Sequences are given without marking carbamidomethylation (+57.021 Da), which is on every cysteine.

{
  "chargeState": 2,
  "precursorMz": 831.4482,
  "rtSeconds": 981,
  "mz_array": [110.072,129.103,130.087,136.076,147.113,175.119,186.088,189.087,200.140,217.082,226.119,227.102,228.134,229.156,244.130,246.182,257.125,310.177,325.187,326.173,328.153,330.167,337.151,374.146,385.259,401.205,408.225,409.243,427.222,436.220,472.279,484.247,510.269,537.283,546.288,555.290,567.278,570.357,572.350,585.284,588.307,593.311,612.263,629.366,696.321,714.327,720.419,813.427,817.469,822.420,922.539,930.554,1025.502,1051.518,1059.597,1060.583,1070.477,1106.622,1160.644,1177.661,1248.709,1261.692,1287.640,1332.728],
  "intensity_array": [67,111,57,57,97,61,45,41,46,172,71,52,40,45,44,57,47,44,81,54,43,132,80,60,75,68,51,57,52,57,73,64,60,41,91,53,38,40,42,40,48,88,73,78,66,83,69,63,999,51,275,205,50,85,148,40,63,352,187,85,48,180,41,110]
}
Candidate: SEIATTELPPTHPIR - 99%
Modifications: none
Formula: C73H120N20O24
Calculated monoisotopic mass: 1660.8784 Da
Share of listed intensity explained: 45%
Bond coverage: 10 of 14
Peptide ends: one end was not made by the enzyme
Order not shown by the fragments: S1-E2, P10-H12, P13-I14
Assigned peaks:
y7 817.469
y8 930.554
y10 1160.644
y11 1261.692
b2 217.082
y9 1059.597
b3 330.167
y12 1332.728
b7-H2O 714.327
y3 385.259
y6 720.419
b4 401.205
immonium H 110.072
y1 175.119
internal LPPT 409.243
a2 189.087
b6-H2O 585.284

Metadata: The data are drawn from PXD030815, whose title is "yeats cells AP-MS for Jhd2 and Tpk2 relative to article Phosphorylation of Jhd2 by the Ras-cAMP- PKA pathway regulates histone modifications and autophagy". Species: Saccharomyces cerevisiae. Sample details: material: affinity-purified protein complexes from cell lysate; medium: YPD rich medium; time: grown to OD600 1.0; extract: anti-FLAG or IgG bead affinity purification, on-bead trypsin digest. The sample was digested using trypsin. Measured on Q Exactive HF (HCD).